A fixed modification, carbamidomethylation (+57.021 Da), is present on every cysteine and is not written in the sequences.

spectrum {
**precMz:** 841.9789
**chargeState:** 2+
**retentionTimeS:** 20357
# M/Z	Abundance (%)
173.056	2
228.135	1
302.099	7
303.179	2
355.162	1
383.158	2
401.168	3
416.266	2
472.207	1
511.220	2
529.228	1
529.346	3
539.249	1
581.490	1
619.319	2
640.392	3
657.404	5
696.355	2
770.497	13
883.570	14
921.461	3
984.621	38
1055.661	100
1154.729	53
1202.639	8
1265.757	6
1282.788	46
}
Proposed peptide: GDEVQVATLLQLLAGR
Estimated confidence: 99%
Modifications: none; Chemical formula: C73H127N21O24; Calculated mass: 1681.9363 Da; Error: +4.1 ppm; Share of listed intensity explained: 93%; From protein: GPI-anchor transamidase, putative (BN1205_056145, V4Z8A7); Protein positions: 184-199; Species: Toxoplasma gondii; Residues the ladder does not order: G1-D2, A14-R16
Interpreted peaks:
  303.179 y3
  416.266 y4
  529.346 y5
  657.404 y6
  770.497 y7
  883.570 y8
  984.621 y9
  1055.661 y10
  1154.729 y11
  1282.788 y12
  173.056 b2
  302.099 b3
  401.168 b4
  529.228 b5
  1265.757 y12-NH3
  383.158 b4-H2O
  511.220 b5-H2O
  228.135 internal VQ
  472.207 internal DEVQ

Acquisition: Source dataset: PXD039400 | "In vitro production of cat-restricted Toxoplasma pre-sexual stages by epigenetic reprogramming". Species in the dataset: Homo sapiens and Toxoplasma gondii RH. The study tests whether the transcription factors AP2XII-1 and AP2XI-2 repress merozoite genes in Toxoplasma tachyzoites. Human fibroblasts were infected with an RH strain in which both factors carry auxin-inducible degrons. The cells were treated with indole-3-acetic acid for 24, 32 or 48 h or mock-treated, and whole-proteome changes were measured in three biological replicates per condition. Conditions of this sample: strain: RH AP2XII-1 mAID / AP2XI-2 mAID; material: infected human foreskin fibroblast cells; genotype: AP2XII-1 and AP2XI-2 conditional double knockdown (auxin-inducible degron); treatment: indole-3-acetic acid (AP2 depletion); time: 48 h; medium: DMEM with 10% fetal bovine serum. Digestion was done with trypsin. MS used: Q Exactive HF.